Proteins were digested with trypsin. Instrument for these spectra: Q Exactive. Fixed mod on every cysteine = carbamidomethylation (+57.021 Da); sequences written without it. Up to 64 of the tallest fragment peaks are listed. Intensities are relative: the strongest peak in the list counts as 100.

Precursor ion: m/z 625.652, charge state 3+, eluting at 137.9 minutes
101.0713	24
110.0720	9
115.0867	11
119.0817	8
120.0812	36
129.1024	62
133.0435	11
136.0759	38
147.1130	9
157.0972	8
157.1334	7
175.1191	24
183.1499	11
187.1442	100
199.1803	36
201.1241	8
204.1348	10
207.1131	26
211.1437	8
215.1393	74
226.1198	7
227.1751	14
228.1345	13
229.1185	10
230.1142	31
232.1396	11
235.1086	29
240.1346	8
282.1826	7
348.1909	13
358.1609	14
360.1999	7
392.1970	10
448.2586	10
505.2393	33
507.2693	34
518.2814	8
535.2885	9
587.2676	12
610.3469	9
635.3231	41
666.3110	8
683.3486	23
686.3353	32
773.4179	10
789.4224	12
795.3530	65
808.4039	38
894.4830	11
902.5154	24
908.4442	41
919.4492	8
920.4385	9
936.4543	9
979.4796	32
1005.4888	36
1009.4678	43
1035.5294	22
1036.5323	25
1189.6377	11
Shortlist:
#1 TQVEEVPLALCQFQGR (confidence 99%)
Formula: C81H131N23O26S | Monoisotopic mass: 1873.9356 Da | Explained intensity: 32% | Backbone bonds with an ion: 11 of 15 | Measured neutral mass: 1873.934 Da
Interpreted peaks:
- 101.07: Imm-Q
- 120.08: Imm-F
- 133.04: Imm-C(cam)
- 175.12: y1
- 230.11: b2
- 232.14: y2
- 282.18: internal-PLA
- 358.16: internal-VEE
- 360.20: y3
- 507.27: y4
- 587.27: b5
- 635.32: y5
- 686.34: b6
- 795.35: y6
- 908.44: y7
- 979.48: y8